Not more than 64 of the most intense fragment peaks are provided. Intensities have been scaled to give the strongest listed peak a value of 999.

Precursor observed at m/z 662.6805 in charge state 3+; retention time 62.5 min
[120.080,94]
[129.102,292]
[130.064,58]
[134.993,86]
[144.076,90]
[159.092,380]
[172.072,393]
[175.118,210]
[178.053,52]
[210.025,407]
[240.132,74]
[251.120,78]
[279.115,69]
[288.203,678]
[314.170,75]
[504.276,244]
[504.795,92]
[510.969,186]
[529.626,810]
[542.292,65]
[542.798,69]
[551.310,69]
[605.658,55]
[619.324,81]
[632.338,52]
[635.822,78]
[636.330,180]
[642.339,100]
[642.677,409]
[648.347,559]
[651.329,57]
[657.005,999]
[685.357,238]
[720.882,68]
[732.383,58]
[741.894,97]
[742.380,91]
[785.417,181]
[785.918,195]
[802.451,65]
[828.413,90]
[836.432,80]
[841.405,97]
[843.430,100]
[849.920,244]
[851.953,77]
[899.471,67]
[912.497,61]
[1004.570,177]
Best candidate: [Carbamyl]-QLDSIVGERGRLDSELR, 0.40
Precursor neutral mass: 1985.020 Da
Assigned peaks: precursor-NH3(3+) = 657.01; y14(3+) = 529.63; y2 = 288.20; b1 = 172.07; y4 = 504.28; b15(2+) = 849.92; y12-NH3(2+) = 685.36; y1 = 175.12; b14(2+) 13C = 785.92; b14(2+) = 785.42; b15-NH3(2+) = 841.41; b13(2+) = 741.89; a1 = 144.08; b11-NH3(2+) = 619.32; y11-NH3(2+) = 635.82; y9-NH3(2+) = 542.80; y9(2+) = 551.31; y16-NH3(2+) = 899.47; y6 = 732.38; y16(3+) = 605.66

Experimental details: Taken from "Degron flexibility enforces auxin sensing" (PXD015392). The sample originates from Arabidopsis thaliana. In vitro ubiquitylation reactions stopped with urea, reduced and alkylated (or not), trypsin digested, desalted; C18 nano-LC 120 min gradient on Q Exactive Plus, Top10 DDA HCD; GG/LRGG remnant search. enzyme=trypsin. Analysis was carried out on Q Exactive Plus.